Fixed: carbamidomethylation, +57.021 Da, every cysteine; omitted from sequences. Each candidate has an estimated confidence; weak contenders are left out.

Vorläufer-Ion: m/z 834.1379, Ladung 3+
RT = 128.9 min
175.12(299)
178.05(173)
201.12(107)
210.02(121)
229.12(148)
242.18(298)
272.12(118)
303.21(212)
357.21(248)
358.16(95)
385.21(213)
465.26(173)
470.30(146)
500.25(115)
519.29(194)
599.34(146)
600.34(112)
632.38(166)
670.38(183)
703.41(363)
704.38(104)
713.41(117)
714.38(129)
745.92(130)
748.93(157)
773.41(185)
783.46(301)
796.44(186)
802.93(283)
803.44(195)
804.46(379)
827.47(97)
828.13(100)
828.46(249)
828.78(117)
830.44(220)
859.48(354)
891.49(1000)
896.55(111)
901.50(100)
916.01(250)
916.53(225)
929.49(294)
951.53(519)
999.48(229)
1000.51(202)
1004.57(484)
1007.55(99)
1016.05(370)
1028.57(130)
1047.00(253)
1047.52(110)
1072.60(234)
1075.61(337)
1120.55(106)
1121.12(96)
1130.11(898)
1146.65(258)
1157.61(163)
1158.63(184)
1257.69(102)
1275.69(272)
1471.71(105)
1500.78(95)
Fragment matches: y1 (175.12) | y2 (303.21) | y4 (519.29) | y5 (632.38) | y6 (703.41) | y7 (804.46) | y8 (891.49) | y9 (1004.57) | y10 (1075.61) | y11 (1146.65) | y12 (1275.69) | y14^2 (745.92) | y15^2 (802.93) | y16^2 (859.48) | y17^2 (916.01) | y18^2 (951.53) | y19^2 (1016.05) | y20^2 (1072.60) | y21^2 (1130.11) | b2 (242.18) | b3 (357.21) | b4 (470.30) | b5 (599.34) | b6 (670.38) | b7 (783.46) | b8 (896.55) | b13^2 (713.41) | b14^2 (748.93) | y12-H2O (1257.69) | y19-NH3^2 (1007.55) | y21-H2O^2 (1121.12) | b15-H2O^2 (796.44) | prec-H2O^3 (828.13) | prec-NH3^3 (828.46) | internal-LS (201.12) | internal-DL (229.12) | internal-EAA (272.12) | internal-DLE (358.16) | internal-EAAL (385.21)
Interpretation: LKDLEALLNSKEAALSTALSEKR
Match probability: 0.99
Other possibilities: none found
Monoisotopic mass: 2499.3908 Da
Precursor error: +0.4 ppm
Observed mass: 2499.392 Da

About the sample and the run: The study covers Homo sapiens and Mus musculus. The sample was digested using trypsin. Data acquired on Q Exactive.